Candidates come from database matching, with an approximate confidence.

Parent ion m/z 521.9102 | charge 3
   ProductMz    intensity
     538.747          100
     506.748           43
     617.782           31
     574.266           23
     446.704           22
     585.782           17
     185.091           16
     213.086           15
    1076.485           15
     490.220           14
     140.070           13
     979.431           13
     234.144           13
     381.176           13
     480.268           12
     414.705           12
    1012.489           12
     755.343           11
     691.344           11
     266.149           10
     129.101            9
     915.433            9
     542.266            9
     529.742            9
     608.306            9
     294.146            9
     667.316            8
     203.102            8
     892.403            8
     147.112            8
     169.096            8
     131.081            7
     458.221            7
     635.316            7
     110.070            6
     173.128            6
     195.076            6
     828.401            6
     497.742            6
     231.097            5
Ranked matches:
- ETVSAPSHM[Oxidation]TC[Carbamidomethyl]LSK [0.99]
Chemical formula: C63H106N18O24S2 | Precursor error: +1.2 ppm | Explained intensity: 86% | Backbone bonds with an ion: 10 of 13 | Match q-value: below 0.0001 | Source protein: Translation elongation factor 2 family protein, putative (TGME49_205470, S8F5K7) | Residues: 675-688 | Taxon: Toxoplasma gondii | Order taken from the database: E1-T2, T10-L12
Marked peaks:
110.07,Imm-H
129.10,y1-H2O
147.11,y1
169.10,int. AP
185.09,int. PS
203.10,a2
213.09,b2-H2O
231.10,b2
234.14,y2
414.71,y7-CH4SO 2+
446.70,y7 2+
458.22,y8-CH4SO 2+
490.22,y8 2+
506.75,y9-CH4SO 2+
529.74,y9-H2O 2+
538.75,y9 2+
542.27,y10-CH4SO 2+
574.27,y10 2+
585.78,y11-CH4SO 2+
608.31,y5
617.78,y11 2+
635.32,y12-CH4SO 2+
667.32,y12 2+
691.34,y6-CH4SO
755.34,y6
828.40,y7-CH4SO
892.40,y7
915.43,y8-CH4SO
979.43,y8
1012.49,y9-CH4SO
1076.49,y9

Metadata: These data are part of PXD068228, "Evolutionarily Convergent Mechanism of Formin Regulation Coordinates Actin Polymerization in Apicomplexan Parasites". The sample was obtained from Toxoplasma gondii ME49. Experimental condition: strain: ME49; extract: in-gel tryptic digest. Protein digestion was performed with trypsin. MS/MS acquired on Orbitrap Eclipse.